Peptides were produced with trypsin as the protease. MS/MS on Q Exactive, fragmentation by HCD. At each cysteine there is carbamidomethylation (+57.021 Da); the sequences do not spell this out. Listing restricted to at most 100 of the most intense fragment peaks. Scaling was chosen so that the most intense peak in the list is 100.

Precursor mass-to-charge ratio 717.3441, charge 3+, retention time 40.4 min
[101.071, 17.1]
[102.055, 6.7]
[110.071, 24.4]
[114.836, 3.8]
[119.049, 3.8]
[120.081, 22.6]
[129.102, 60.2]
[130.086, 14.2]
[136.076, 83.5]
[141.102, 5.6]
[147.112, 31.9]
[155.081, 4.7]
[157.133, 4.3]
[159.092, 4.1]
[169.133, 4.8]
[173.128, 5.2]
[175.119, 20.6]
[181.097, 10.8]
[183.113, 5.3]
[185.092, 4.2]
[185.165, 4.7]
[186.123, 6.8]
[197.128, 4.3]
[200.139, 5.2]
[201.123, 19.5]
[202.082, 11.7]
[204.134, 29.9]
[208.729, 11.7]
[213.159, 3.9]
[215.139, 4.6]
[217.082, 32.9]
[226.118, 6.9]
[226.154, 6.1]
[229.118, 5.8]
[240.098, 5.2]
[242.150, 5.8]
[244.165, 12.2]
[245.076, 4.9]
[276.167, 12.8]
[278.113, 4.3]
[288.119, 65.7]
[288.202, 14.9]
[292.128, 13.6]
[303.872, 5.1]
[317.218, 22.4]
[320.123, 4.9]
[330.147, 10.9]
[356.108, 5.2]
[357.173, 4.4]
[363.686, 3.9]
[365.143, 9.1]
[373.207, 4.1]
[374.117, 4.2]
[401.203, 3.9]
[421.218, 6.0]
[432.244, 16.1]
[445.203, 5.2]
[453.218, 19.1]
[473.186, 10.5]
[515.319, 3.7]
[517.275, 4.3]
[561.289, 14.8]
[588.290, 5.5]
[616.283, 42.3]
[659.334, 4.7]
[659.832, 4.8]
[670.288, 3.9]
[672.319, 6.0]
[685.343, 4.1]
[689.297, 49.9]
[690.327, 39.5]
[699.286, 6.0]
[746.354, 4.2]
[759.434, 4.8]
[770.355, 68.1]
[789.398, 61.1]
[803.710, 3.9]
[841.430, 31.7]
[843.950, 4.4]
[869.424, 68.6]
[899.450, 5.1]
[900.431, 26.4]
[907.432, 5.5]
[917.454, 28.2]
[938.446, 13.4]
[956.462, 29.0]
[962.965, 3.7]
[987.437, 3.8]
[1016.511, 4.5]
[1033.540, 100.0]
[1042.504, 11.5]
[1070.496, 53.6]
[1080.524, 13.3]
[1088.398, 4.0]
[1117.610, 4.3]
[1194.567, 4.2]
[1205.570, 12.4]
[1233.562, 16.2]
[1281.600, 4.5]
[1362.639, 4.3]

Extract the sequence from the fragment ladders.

With a charge of 3+, the precursor at m/z 717.3441 amounts to 2149.010 Da as a neutral molecule.

With water plus a proton (19.018) as the starting point, the y ladder from the C-terminus reads:
y1 147.112: +128.094 = K
y2 204.134: +57.022 = G
y3 317.218: +113.084 = L/I
y4 432.244: +115.026 = D
y5 561.289: +129.045 = E
y6 690.327: +129.038 = E
y7 789.398: +99.071 = V
y8 917.454: +128.056 = Q
y9 1080.524: +163.070 = Y
y10 1194.567: +114.043 = N
y11 1281.600: +87.033 = S
MH+ - last y ion: 868.42 = an unassigned stretch

The b-ion series, read from the N-terminus, with a start of 1.007 (one proton):
b 240.098: +239.091 = an unassigned stretch
b 453.218: +213.120 = perhaps G + R, or N + V (order unknown)
b 616.283: +163.065 = Y
b 770.355: +154.072 = perhaps G + P (order unknown)
b 869.424: +99.069 = V
b 956.462: +87.038 = S
b 1070.496: +114.034 = N
b 1233.562: +163.066 = Y

The steps fix {239.091}{213.120}Y{154.072}VSNYQVEEDLGK, where a mass stands for residues that they leave open. I and L are not distinguished.

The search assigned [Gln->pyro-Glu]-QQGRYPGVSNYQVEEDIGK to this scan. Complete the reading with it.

239.091: [Gln->pyro-Glu]-QQ, 239.091 by calculation
213.120: GR, 213.123 by calculation
154.072: PG, 154.074 by calculation
Peptide mass: 2149.008 Da (calculated).

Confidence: very high, 99%
Assignments: 147.112 = y_1 | 204.134 = y_2 | 317.218 = y_3 | 432.244 = y_4 | 561.289 = y_5 | 690.327 = y_6 | 789.398 = y_7 | 917.454 = y_8 | 1080.524 = y_9 | 1194.567 = y_10 | 1281.600 = y_11 | 240.098 = b_2 | 453.218 = b_4 | 616.283 = b_5 | 357.173 = b_6++ | 770.355 = b_7 | 869.424 = b_8 | 956.462 = b_9 | 1070.496 = b_10 | 1233.562 = b_11 | 129.102 = y_1-H2O | 130.086 = y_1-NH3 | 186.123 = y_2-H2O | 672.319 = y_6-H2O | 899.450 = y_8-H2O | 900.431 = y_8-NH3 | 1362.639 = y_12-H2O | 938.446 = b_9-H2O | 588.290 = a_5 | 841.430 = a_8 | 1042.504 = a_10 | 1205.570 = a_11 | 155.081 = internal PG | 201.123 = internal VE-CO | 202.082 = internal SN | 217.082 = internal ED-CO | 229.118 = internal VE | 245.076 = internal ED | 278.113 = internal NY | 292.128 = internal YQ | 356.108 = internal EED-H2O | 365.143 = internal SNY | 374.117 = internal EED | 473.186 = internal VEED | 101.071 = imm. Q | 102.055 = imm. E | 136.076 = imm. Y